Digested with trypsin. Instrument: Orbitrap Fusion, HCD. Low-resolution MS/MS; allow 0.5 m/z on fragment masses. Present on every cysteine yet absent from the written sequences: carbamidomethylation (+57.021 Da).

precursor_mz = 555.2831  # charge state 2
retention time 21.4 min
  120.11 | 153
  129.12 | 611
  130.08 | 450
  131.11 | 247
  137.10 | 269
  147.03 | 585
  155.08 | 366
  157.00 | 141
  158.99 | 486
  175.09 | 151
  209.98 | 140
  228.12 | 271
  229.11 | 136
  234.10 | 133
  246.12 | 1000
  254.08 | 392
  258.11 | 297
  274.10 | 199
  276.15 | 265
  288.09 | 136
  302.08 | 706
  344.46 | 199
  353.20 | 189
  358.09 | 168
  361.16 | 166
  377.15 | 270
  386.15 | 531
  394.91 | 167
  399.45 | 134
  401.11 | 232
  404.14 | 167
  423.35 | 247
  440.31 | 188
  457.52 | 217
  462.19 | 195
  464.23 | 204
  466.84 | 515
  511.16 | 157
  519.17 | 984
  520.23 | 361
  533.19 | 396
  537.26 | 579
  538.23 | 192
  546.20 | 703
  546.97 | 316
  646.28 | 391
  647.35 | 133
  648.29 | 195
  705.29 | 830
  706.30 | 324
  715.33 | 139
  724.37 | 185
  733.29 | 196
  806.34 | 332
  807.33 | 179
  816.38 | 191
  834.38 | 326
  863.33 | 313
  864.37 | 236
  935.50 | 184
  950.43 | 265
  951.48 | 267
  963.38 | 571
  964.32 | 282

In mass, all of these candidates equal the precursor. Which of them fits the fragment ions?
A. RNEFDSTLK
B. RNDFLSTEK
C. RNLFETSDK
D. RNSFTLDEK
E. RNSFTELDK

Option B. Looking at matched b and y ions, we get 5 for A, 11 for B, 2 for C, 6 for D and 4 for E.

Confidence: confident, 99%
Fragment ions: 147.03 = y1 +K | 276.15 = y2 +E | 377.15 = y3 +T | 464.23 = y4 +S | 724.37 = y6 +FL | 386.15 = b3 +RND | 533.19 = b4 +F | 646.28 = b5 +L | 733.29 = b6 +S | 834.38 = b7 +T | 963.38 = b8 +E | 258.11 = y2-H2O | 254.08 = b2-NH3 | 715.33 = b6-H2O | 816.38 = b7-H2O | 129.12 = a1 | 358.09 = a3 | 546.20 = precursor-H2O^2+ | 120.11 = imm F | 647.35 = b5 isotope | 964.32 = b8 isotope